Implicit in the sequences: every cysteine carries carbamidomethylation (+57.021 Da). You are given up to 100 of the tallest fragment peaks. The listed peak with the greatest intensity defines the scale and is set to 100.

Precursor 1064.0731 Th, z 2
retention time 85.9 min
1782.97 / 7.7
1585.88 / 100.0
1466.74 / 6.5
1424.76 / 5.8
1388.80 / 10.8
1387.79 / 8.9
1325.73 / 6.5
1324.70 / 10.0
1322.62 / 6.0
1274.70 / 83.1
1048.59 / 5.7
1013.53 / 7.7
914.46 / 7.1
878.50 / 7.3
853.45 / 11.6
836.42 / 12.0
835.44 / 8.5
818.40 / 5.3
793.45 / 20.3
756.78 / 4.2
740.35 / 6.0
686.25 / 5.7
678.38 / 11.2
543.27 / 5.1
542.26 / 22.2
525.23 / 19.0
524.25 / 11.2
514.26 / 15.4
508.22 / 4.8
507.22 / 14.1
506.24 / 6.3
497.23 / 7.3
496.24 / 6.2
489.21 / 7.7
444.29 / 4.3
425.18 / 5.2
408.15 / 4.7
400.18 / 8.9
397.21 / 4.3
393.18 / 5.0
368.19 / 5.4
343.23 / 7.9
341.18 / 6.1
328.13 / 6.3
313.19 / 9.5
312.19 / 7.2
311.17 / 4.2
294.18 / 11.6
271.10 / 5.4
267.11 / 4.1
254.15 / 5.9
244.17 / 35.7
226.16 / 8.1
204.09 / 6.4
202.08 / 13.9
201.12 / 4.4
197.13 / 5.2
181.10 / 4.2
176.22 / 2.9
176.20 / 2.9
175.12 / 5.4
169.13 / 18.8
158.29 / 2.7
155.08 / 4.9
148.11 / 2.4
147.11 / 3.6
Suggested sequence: NSSGPVPTLPEGITVAYTVPK
P(correct): 99%
Close rivals: none found
Monoisotopic mass: 2126.1259 Da | Mass error: +2.7 ppm | Explained intensity: 72% | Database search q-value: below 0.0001 | Protein match: Ubiquitin-like modifier-activating enzyme 5 (Uba5, Q8VE47) | Organism: Mus musculus | Order not shown by the fragments: N1-S2, S3-V6, P7-T8, P10-I13, T14-V15, A16-Y17
Peaks accounted for: [(147.11, "y1"), (244.17, "y2"), (343.23, "y3"), (444.29, "y4"), (678.38, "y6"), (878.50, "y8"), (1274.70, "y12"), (1387.79, "y13"), (1585.88, "y15"), (793.45, "y15++"), (202.08, "b2"), (542.26, "b6"), (740.35, "b8"), (853.45, "b9"), (226.16, "y2-H2O"), (271.10, "b3-H2O"), (328.13, "b4-H2O"), (425.18, "b5-H2O"), (524.25, "b6-H2O"), (525.23, "b6-NH3"), (835.44, "b9-H2O"), (836.42, "b9-NH3"), (514.26, "a6"), (155.08, "int(GP)"), (169.13, "int(PV-CO)"), (197.13, "int(PV)"), (201.12, "int(TV)"), (254.15, "int(GPV)"), (294.18, "int(PVP)"), (312.19, "int(PTL)"), (341.18, "int(SGPV)"), (397.21, "int(LPEG)"), (1388.80, "y13 isotope")]

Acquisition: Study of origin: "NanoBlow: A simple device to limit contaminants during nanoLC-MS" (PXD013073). Sample species: Mus musculus. The sample: material: brain tryptic digest; dose: 100 ng peptide injected. The sample was digested using trypsin. Run on Q Exactive, fragmented with HCD.